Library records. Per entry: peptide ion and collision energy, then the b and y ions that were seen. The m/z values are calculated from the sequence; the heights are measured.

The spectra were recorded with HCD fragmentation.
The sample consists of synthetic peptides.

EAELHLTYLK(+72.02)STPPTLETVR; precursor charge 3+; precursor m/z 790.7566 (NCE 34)
175.119	18	y(1)
201.087	2	b(2)
330.130	3	b(3)
375.235	6	y(3)
408.235	15	y(7)^2
456.761	56	y(8)^2
504.278	7	y(4)
580.273	12	b(5)
617.362	6	y(5)
693.357	17	b(6)
718.409	9	y(6)
794.404	11	b(7)
815.462	45	y(7)
912.515	100	y(8)
957.468	17	b(8)
1013.563	11	y(9)
1070.552	28	b(9)
1100.595	22	y(10)
1270.668	6	b(10)
1300.711	3	y(11)

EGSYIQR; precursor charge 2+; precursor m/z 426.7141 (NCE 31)
175.119	40	y(1)
187.071	4	b(2)
274.103	2	b(3)
290.166	8	y(4)^2
303.178	100	y(2)
333.682	1	y(5)^2
416.262	85	y(3)
437.167	1	b(4)
579.325	21	y(4)
666.357	15	y(5)
678.309	1	b(6)
723.378	7	y(6)

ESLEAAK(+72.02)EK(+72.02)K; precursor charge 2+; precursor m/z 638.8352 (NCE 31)
147.113	100	y(1)
217.082	39	b(2)
330.166	29	b(3)
347.229	35	y(2)
374.216	9	y(5)^2
401.203	8	b(7)^2
409.735	9	y(6)^2
459.209	4	b(4)
474.256	11	y(7)^2
476.271	29	y(3)
530.798	7	y(8)^2
676.388	36	y(4)
747.425	58	y(5)
801.399	3	b(7)
818.462	67	y(6)
947.504	42	y(7)
1060.589	7	y(8)
1130.558	1	b(9)
1147.620	2	y(9)

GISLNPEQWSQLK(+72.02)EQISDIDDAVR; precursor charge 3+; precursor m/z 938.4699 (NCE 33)
171.113	7	b(2)
175.119	13	y(1)
258.145	11	b(3)
274.187	4	y(2)
345.224	22	y(3)
371.229	4	b(4)
460.251	21	y(4)
485.272	8	b(5)
575.278	17	y(5)
688.362	26	y(6)
711.367	2	b(7)
803.389	22	y(7)
839.426	4	b(8)
890.421	100	y(8)
1003.505	38	y(9)
1025.505	6	b(9)
1131.564	20	y(10)
1240.596	6	b(11)
1260.607	31	y(11)
1353.680	7	b(12)
1460.723	12	y(12)
1573.807	4	y(13)
1788.897	2	y(15)

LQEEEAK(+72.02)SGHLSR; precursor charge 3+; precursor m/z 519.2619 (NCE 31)
175.119	91	y(1)
242.150	54	b(2)
262.151	28	y(2)
285.161	100	y(5)^2
328.677	6	y(6)^2
371.193	28	b(3)
375.235	26	y(3)
428.735	33	y(7)^2
464.254	15	y(8)^2
494.235	12	b(8)^2
500.235	1	b(4)
512.294	2	y(4)
528.775	17	y(9)^2
569.315	76	y(5)
593.297	24	y(10)^2
629.278	3	b(5)
656.347	54	y(6)
657.818	47	y(11)^2
691.333	13	b(12)^2
700.315	4	b(6)
721.847	13	y(12)^2
856.464	30	y(7)
927.501	13	y(8)
1056.543	9	y(9)

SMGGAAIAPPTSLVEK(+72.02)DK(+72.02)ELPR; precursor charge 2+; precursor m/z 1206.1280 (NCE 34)
175.119	100	y(1)
272.172	47	y(2)
385.256	47	y(3)
475.197	64	b(6)
714.414	75	y(5)
1158.600	46	y(8)
1257.668	42	y(9)
1752.938	63	y(14)

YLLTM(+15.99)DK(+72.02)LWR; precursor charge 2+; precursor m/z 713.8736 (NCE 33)
175.119	37	y(1)
277.155	100	b(2)
361.198	32	y(2)
390.239	4	b(3)
468.734	7	y(6)^2
474.282	22	y(3)
519.258	10	y(7)^2
575.800	4	y(8)^2
674.398	39	y(4)
789.425	41	y(5)
936.461	33	y(6)
1037.508	64	y(7)
1150.593	49	y(8)
1263.677	4	y(9)

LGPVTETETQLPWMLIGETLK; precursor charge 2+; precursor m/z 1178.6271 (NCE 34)
147.113	16	y(1)
260.197	12	y(2)
268.166	32	b(3)
361.245	14	y(3)
367.234	17	b(4)
468.282	15	b(5)
547.309	79	y(5)
597.324	20	b(6)
660.393	53	y(6)
773.477	40	y(7)
827.415	21	b(8)
928.462	12	b(9)
1056.521	12	b(10)
1187.649	100	y(10)
1300.733	27	y(11)

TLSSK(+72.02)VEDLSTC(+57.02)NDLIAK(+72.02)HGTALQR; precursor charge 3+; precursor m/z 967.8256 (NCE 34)
175.119	51	y(1)
215.139	40	b(2)
302.171	22	b(3)
303.178	15	y(2)
416.262	10	y(3)
487.299	14	y(4)
491.775	6	y(8)^2
588.346	12	y(5)
640.378	13	y(11)^2
645.368	63	y(6)
782.427	73	y(7)
982.543	45	y(8)
1053.580	100	y(9)
1166.664	48	y(10)
1279.748	18	y(11)
1394.775	9	y(12)
1508.818	15	y(13)

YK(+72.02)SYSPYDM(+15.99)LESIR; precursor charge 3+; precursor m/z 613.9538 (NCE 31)
175.119	63	y(1)
288.203	5	y(2)
309.184	3	y(5)^2
351.161	2	b(5)^2
364.187	53	b(2)
375.235	45	y(3)
382.702	1	y(6)^2
399.687	7	b(6)^2
451.219	33	b(3)
481.219	1	b(7)^2
504.278	100	y(4)
521.747	4	y(8)^2
538.732	1	b(8)^2
570.274	17	y(9)^2
612.250	8	b(9)^2
617.362	39	y(5)
668.792	2	b(10)^2
701.314	29	b(5)
733.313	2	b(11)^2
764.397	17	y(6)
776.829	2	b(12)^2
798.367	6	b(6)
833.371	1	b(13)^2
879.424	59	y(7)
1042.487	6	y(8)
1076.457	8	b(8)
1139.540	9	y(9)
1223.493	2	b(9)
1226.572	1	y(10)

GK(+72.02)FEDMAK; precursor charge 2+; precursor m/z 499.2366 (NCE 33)
147.113	15	y(1)
218.150	17	y(2)
258.145	36	b(2)
349.190	19	y(3)
405.213	3	b(3)
464.217	21	y(4)
470.726	5	y(7)^2
534.256	1	b(4)
593.260	22	y(5)
649.283	1	b(5)
740.328	100	y(6)

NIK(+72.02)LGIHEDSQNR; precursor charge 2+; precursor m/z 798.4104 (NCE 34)
175.119	15	y(1)
228.134	13	b(2)
428.250	59	b(3)
443.194	12	y(7)^2
504.252	42	y(4)
528.247	9	y(9)^2
541.334	5	b(4)
584.789	10	y(10)^2
598.356	6	b(5)
619.279	15	y(5)
684.847	22	y(11)^2
741.389	5	y(12)^2
748.322	18	y(6)
885.381	64	y(7)
998.465	15	y(8)
1055.486	100	y(9)
1168.571	57	y(10)
1368.687	34	y(11)